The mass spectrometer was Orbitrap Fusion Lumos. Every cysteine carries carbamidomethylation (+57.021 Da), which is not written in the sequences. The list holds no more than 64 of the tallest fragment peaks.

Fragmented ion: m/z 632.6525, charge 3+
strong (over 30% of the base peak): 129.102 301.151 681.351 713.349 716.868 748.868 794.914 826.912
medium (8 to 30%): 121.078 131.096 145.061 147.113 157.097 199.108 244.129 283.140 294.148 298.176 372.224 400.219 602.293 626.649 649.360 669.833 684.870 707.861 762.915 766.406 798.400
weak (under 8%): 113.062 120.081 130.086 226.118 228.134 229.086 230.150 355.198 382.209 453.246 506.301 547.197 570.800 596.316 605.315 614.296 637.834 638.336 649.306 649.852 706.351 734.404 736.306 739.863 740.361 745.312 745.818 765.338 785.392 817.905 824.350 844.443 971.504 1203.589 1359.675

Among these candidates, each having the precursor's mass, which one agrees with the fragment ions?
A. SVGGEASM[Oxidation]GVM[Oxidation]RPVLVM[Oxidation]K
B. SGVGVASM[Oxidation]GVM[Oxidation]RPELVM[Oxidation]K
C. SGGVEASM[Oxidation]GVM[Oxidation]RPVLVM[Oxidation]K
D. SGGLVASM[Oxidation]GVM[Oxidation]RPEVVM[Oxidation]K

B
Tally of matched b and y ions: 7 for A, 13 for B, 6 for C and 5 for D.

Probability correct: 99%
Fragment annotation:
129.102 → y1-H2O
130.086 → y1-NH3
145.061 → b2
147.113 → y1
157.097 → GV internal
226.118 → b3-H2O
228.134 → GVA internal
230.150 → y2-CH4SO
244.129 → b3
283.140 → b4-H2O
294.148 → y2
301.151 → b4
372.224 → a5
382.209 → b5-H2O
400.219 → b5
453.246 → b6-H2O
506.301 → y4
596.316 → y10++
626.649 → precursor-H2O+++
637.834 → y11-CH4SO++
638.336 → y11-CH4SO++ isotope
669.833 → y11++
681.351 → y12-CH4SO++
713.349 → y12++
716.868 → y13-CH4SO++
739.863 → y13-H2O++
740.361 → y13-NH3++
748.868 → y13++
766.406 → y14-CH4SO++
794.914 → y15-CH4SO++
798.400 → y14++
817.905 → y15-H2O++
826.912 → y15++